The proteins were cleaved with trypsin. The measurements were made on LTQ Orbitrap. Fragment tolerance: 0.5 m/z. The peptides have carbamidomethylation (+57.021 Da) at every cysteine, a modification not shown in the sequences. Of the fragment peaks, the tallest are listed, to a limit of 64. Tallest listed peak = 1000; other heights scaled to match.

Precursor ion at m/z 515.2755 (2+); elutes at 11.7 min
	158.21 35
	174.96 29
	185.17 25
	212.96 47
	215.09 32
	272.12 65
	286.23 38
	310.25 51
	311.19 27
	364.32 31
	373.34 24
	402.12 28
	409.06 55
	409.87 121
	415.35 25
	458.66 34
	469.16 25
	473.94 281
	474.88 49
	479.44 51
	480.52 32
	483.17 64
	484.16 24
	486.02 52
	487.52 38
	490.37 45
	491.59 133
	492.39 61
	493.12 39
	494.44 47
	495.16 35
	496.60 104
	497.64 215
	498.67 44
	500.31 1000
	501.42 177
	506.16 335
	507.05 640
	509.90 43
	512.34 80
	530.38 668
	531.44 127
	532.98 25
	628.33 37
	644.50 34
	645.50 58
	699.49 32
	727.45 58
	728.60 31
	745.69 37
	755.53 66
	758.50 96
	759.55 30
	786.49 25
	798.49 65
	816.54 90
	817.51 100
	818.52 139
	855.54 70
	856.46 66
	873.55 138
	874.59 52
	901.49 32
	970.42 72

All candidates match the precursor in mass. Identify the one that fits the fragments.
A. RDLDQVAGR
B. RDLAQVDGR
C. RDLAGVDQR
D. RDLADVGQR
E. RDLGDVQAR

Choice A (RDLDQVAGR).

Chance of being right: 99%
Identified fragments:
- 500.31: b4
- 530.38: y5
- 506.16: precursor-H2O++
- 501.42: b4 isotope
- 873.55: y8
- 531.44: y5 isotope
- 758.50: y7
- 512.34: y5-H2O
- 272.12: b2
- 798.49: b7
- 727.45: b6
- 874.59: y8 isotope
- 286.23: y3-NH3
- 158.21: y1-NH3
- 699.49: a6
- 728.60: b6 isotope
- 759.55: y7 isotope